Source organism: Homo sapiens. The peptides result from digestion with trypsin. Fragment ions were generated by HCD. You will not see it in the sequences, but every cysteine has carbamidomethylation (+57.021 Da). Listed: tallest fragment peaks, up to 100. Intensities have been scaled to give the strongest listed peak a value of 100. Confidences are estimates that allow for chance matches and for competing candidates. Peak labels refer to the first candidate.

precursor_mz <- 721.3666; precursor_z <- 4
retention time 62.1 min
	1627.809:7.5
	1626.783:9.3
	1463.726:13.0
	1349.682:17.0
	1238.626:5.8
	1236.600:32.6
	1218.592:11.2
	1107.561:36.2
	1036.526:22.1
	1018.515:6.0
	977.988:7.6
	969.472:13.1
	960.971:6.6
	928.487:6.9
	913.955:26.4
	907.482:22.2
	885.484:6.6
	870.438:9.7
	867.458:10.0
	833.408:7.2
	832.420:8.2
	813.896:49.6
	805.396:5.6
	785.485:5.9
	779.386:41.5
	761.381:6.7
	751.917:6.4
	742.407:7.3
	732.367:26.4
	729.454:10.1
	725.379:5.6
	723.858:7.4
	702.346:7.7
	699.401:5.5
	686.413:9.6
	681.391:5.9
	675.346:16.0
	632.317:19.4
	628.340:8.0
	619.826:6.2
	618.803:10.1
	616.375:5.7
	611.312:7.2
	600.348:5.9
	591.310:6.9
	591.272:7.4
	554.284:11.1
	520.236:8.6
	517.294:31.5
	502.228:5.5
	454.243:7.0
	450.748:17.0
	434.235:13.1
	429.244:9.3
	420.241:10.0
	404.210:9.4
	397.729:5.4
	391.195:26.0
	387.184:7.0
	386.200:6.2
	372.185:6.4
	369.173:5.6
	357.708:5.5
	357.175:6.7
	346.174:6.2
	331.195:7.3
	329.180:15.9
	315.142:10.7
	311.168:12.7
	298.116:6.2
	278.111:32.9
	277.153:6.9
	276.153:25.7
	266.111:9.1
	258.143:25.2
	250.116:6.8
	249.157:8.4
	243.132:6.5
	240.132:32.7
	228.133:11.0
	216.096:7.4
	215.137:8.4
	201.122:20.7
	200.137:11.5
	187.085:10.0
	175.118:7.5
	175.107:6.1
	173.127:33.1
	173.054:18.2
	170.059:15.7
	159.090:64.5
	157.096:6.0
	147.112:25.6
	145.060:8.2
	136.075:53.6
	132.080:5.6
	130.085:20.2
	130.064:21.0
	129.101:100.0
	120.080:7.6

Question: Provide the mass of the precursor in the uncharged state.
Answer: 2881.437 Da. Working: subtract the proton mass 1.00728 from the m/z, then multiply by 4.

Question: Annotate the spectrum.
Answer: y1 +K 147.112 | y2 +E 276.153 | y3 +Q 404.210 | y4 +L 517.294 | y5 +D 632.317 | y6 +F 779.386 | y7 +K 907.482 | y7++ 454.243 | y8 +E 1036.526 | y9 +A 1107.561 | y9++ 554.284 | y10 +E 1236.600 | y10++ 618.803 | y11 +L 1349.682 | y11++ 675.346 | y12 +N 1463.726 | y12++ 732.367 | y13 +Y 1626.783 | y13++ 813.896 | y14++ +I 870.438 | y15++ +S 913.955 | y16++ +Q 977.988 | b1 +[+43.0058]-E 173.054 | b3 +KA 372.185 | b6 +KEL 742.407 | b7 +W 928.487 | y1-H2O 129.101 | y1-NH3 130.085 | y2-H2O 258.143 | y3-H2O 386.200 | y3-NH3 387.184 | y6-H2O 761.381 | y8-H2O 1018.515 | y10-H2O 1218.592 | y12-NH3++ 723.858 | y16-NH3++ 969.472 | b5-H2O 611.312 | b6-NH3 725.379 | b10-H2O++ 619.826 | a1 145.060 | int SI-CO 173.127 | int KA 200.137 | int SI 201.122 | int EL-CO 215.137 | int QS 216.096 | int NL 228.133 | int EL 243.132 | int IY-CO 249.157 | int YN-CO 250.116 | int IY 277.153 | int YN 278.111 | int AKE-H2O 311.168 | int WQ 315.142 | int AKE 329.180 | int NLE 357.175 | int IYN 391.195 | int YNLE 520.236 | imm(F) 120.080 | imm(Y) 136.075 | imm(W) 159.090

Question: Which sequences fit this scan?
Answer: [+43.0058]-EKAKELWQSIYNLEAEKFDLQEK
Confidence in the match: confident

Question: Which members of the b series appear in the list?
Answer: b1, b3, b6 and b7.